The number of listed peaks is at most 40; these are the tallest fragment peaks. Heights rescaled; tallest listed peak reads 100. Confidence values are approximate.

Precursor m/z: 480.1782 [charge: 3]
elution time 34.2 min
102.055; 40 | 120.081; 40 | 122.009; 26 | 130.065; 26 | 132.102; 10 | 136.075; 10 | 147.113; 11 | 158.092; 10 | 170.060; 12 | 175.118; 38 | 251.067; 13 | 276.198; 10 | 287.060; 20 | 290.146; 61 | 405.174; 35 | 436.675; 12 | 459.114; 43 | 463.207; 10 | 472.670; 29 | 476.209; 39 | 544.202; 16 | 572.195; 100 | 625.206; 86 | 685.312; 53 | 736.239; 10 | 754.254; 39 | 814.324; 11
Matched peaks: 175.118: y1+; 290.146: y2+; 405.174: y3+; 476.209: y4+; 625.206: y5+; 754.254: y6+; 287.060: b2+; 459.114: b4+; 572.195: b5+; 814.324: b7+; 158.092: y1-NH3+; 736.239: y6-H2O+; 122.009: a1+; 544.202: a5+; 102.055: immonium E
Call: C(+45.99)HGDLLEC(+45.99)ADDR, high
Mods: methylthio (MMTS) blocking on C1 and methylthio (MMTS) blocking on C8
Calculated monoisotopic mass: 1437.5145 Da
Intensity explained: 71%
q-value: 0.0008
Precursor neutral mass: 1437.513 Da

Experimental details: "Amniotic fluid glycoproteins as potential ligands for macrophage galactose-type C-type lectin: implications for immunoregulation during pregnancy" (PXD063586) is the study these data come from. Organism: Homo sapiens. The study tests whether human amniotic fluid glycoproteins bind the macrophage galactose-type C-type lectin (MGL, CLEC10A), a possible immunoregulatory route during pregnancy. Amniotic fluid proteins were isolated by MGL pull-down and by the GalNAc-binding lectins WFL and VVL, and identified by LC-MS/MS. MGL-isolated proteins were also separated by gel into fractions. Recorded for this sample: material: amniotic fluid. enzyme=trypsin. Measured on Orbitrap Exploris 480.